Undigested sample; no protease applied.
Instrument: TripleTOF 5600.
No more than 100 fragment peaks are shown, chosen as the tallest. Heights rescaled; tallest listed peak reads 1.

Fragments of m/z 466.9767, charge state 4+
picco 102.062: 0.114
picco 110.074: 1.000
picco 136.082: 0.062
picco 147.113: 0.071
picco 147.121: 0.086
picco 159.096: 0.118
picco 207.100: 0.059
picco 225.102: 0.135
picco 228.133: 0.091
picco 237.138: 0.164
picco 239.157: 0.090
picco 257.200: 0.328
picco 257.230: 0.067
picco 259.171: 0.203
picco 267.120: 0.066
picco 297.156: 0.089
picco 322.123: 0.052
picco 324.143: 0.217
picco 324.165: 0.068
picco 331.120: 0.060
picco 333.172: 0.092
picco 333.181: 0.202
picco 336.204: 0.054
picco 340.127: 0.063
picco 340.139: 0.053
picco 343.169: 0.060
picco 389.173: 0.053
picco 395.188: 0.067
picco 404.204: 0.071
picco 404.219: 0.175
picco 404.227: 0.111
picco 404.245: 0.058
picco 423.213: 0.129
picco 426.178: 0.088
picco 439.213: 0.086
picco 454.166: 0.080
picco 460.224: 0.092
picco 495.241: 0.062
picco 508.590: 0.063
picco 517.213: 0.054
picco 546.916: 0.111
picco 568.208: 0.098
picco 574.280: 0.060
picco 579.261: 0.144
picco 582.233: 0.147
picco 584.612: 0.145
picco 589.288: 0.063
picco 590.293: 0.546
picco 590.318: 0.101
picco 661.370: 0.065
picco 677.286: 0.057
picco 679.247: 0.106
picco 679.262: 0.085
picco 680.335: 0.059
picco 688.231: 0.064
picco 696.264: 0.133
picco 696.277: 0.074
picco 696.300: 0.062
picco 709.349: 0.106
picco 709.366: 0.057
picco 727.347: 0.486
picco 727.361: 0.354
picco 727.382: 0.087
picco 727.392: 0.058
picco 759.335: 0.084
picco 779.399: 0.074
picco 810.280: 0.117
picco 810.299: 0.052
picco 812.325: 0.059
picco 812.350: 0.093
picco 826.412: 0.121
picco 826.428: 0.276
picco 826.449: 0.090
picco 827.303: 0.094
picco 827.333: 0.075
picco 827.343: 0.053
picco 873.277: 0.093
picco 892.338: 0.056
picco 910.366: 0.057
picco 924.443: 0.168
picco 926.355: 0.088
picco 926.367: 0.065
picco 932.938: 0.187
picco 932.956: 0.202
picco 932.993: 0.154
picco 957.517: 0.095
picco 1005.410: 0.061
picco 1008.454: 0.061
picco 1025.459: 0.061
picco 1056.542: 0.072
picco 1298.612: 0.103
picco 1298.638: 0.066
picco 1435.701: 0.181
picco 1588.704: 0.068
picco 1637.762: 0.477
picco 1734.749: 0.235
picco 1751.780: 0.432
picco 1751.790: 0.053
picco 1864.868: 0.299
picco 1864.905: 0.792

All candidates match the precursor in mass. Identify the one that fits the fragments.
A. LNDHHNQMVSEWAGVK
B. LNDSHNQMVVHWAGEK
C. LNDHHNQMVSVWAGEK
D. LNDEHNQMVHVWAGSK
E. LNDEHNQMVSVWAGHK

Choose B, LNDSHNQMVVHWAGEK. Series b and y, matched ions: 6 for A, 14 for B, 9 for C, 7 for D and 8 for E.

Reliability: very high
Interpreted peaks:
110.07 Imm-H
147.11 y1
228.13 b2
322.12 internal DSH-H2O
333.18 y3
336.20 internal VVH
340.13 internal DSH
343.17 b3
395.19 internal HWA
404.22 y4
423.21 internal VHW
454.17 internal NDSH
584.61 y15+++
590.29 y5
709.35 y6-H2O
727.35 y6
826.43 y7
932.96 precursor++
1056.54 y9
1298.64 y11
1435.70 y12
1637.76 y14
1734.75 y15-NH3
1751.79 y15
1864.91 precursor